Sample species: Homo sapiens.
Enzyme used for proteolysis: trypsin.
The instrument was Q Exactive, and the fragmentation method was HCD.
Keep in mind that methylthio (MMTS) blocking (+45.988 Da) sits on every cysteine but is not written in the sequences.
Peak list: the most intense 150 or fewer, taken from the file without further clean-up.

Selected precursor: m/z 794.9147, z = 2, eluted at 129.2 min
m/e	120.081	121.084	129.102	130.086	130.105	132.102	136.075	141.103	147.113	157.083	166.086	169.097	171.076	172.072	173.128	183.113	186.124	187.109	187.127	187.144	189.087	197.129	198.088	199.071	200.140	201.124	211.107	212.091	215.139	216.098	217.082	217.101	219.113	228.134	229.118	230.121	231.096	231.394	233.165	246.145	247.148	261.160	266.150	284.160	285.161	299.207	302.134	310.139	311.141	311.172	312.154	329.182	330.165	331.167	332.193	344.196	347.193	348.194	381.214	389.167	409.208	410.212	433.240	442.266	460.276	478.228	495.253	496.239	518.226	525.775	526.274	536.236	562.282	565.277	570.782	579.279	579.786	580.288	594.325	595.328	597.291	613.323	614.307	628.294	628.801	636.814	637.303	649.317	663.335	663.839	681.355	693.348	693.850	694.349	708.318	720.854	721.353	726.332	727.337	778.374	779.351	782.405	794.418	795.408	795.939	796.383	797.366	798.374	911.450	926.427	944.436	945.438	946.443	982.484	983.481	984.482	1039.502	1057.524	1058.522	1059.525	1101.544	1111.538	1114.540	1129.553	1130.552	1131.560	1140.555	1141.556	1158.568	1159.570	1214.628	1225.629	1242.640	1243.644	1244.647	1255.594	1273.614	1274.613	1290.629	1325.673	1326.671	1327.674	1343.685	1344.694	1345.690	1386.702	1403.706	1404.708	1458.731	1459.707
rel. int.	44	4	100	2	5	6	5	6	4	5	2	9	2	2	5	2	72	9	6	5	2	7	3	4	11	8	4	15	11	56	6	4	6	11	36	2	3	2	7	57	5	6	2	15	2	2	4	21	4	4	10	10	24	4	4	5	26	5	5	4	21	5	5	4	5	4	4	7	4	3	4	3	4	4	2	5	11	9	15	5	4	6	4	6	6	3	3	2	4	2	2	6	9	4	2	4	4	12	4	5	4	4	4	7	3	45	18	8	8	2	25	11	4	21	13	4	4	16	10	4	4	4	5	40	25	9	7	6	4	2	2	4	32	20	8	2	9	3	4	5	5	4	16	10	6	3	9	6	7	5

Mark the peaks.
186.124,b2
246.145,y2
216.098,internal TN
120.081,immonium F
1129.553,b11
229.118,y2-NH3
1242.640,b12
347.193,y3
1130.552,b11 13C
330.165,y3-NH3
982.484,b10
310.139,internal PPD
409.208,internal PPDV
1243.644,b12 13C
1343.685,b13
594.325,b6
983.481,b10 13C
228.134,y2-H2O
215.139,internal LT
1344.694,b13 13C
312.154,internal PDV
329.182,y3-H2O
187.109,internal VS
169.097,b2-NH3
1403.706,y13
1131.560,b11 13C2
1244.647,b12 13C2
911.450,b9
197.129,internal LT-H2O
496.239,internal PPDVS
233.165,internal FL-CO
187.127,b2 13C
1404.708,y13 13C
132.102,y1
261.160,internal FL
1345.690,b13 13C2
219.113,internal AF
1325.673,b13-H2O
460.276,y4
247.148,y2 13C
187.144,internal LT-CO
348.194,y3 13C
410.212,internal PPDV 13C
1326.671,b13-H2O 13C
595.328,b6 13C
495.253,b5
311.141,internal PPD 13C
478.228,b5-NH3
597.291,internal PPDVST
442.266,y4-H2O
782.405,b8
721.353,b14-NH3(2+) 13C
331.167,y3-NH3 13C
121.084,immonium F 13C
1111.538,b11-H2O
217.101,internal TN 13C
720.854,b14-NH3(2+)
565.277,b11(2+)
1327.674,b13-H2O 13C2
984.482,b10 13C2
302.134,internal DVS
389.167,internal STEA
231.096,internal TE
198.088,internal TN-H2O
230.121,y2-NH3 13C
266.150,b3-NH3
171.076,internal ST-H2O
189.087,internal ST
681.355,b7

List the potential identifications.
GKPPDVSTEAFLTNL
Estimated probability: 0.99
Other contenders: none found

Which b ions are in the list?
b2, b5, b6, b7, b8, b9, b10, b11, b12 and b13.

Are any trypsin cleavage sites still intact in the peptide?
The peptide contains none.

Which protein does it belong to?
PHD finger protein 3 (PHF3, Q92576), residues 1562 to 1576.